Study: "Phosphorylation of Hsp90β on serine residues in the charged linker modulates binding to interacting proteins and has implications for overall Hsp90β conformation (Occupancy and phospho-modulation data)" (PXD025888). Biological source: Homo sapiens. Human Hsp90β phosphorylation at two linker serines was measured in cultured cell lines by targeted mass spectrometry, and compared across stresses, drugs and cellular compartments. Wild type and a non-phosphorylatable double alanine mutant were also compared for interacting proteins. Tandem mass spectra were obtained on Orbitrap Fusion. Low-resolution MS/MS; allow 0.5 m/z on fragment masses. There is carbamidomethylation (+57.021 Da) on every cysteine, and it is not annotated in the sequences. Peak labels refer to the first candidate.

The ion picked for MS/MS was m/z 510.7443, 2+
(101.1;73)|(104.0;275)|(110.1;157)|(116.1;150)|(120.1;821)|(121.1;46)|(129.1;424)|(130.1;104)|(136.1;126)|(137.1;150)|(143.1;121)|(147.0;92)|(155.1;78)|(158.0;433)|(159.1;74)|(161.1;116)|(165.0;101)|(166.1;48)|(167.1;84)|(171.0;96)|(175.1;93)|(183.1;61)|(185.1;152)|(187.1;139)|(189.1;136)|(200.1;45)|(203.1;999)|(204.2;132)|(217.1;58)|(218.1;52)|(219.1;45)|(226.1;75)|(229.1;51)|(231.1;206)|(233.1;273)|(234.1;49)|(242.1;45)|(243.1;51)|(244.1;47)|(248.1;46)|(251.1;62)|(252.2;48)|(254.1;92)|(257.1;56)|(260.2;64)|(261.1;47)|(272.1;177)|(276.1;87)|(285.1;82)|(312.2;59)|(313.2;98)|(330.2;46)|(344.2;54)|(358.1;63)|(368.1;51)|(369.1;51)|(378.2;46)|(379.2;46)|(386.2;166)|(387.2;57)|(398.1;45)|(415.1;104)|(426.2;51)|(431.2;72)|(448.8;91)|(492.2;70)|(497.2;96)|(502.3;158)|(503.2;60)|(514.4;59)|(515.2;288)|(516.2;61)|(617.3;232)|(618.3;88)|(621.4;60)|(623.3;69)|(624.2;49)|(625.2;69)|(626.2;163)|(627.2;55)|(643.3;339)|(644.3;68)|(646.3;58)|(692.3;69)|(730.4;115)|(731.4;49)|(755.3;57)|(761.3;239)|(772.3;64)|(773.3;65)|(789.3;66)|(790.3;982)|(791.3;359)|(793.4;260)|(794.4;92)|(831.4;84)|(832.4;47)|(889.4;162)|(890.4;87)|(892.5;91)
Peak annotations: 185.1 [y1]; 272.1 [y2]; 386.2 [y3]; 515.2 [y4]; 643.3 [y5]; 790.3 [y6]; 889.4 [y7]; 231.1 [b2]; 378.2 [b3]; 167.1 [y1-H2O]; 254.1 [y2-H2O]; 497.2 [y4-H2O]; 625.2 [y5-H2O]; 626.2 [y5-NH3]; 772.3 [y6-H2O]; 773.3 [y6-NH3]; 617.3 [b5-H2O]; 203.1 [a2]; 120.1 [imm. F]; 387.2 [y3 13C]; 516.2 [y4 13C]; 618.3 [b5-H2O 13C]; 627.2 [y5-NH3 13C]; 644.3 [y5 13C]; 791.3 [y6 13C]; 890.4 [y7 13C]
Sequence: MVFQENSR(+10.01)
Probability correct: 0.99
Formula: C36[13C]6H67N9[15N]4O14S
Cleavages seen: 7 of 7
Precursor neutral mass: 1019.474 Da
Order not shown by the fragments: none